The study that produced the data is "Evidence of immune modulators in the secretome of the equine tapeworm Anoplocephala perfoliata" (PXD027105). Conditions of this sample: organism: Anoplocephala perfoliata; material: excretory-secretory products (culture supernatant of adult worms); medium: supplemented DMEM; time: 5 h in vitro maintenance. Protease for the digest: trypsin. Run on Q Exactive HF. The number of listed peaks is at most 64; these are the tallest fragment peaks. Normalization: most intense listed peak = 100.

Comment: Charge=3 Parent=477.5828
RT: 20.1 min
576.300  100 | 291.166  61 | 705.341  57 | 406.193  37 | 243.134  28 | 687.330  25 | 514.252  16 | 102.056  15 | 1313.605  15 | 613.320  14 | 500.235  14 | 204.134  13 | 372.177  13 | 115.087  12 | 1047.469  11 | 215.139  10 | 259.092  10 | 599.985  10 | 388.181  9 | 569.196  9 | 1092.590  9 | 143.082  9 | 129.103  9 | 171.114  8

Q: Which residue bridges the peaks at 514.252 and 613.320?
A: Peak-to-peak difference 99.068; matches valine (V), residue mass 99.068.

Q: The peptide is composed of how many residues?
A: 14 residues in total.

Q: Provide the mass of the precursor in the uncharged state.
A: Mass (neutral) 1429.727 Da, computed as (m/z − 1.00728) × 3.

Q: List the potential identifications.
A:
  AAIEEVIEGLDSGK | 99%

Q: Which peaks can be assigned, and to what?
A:
102.06	immonium E
115.09	a2+
129.10	y1-H2O+
143.08	b2+
171.11	int GL
204.13	y2+
215.14	int IE-CO
243.13	int IE
259.09	int EE
291.17	y3+
372.18	int IEE
388.18	y4-H2O+
406.19	y4+
514.25	b5+
576.30	y6+
613.32	b6+
687.33	y7-H2O+
705.34	y7+

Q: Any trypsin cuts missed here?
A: Missed sites: 0.

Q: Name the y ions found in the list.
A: y2, y3, y4, y6 and y7.

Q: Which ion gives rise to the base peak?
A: The annotation at m/z 576.300 is y6+, which stands for the last 6 residues (GLDSGK), charge 1+.

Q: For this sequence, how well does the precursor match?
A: m/z (calc) = 477.5840; error = -2.4 ppm.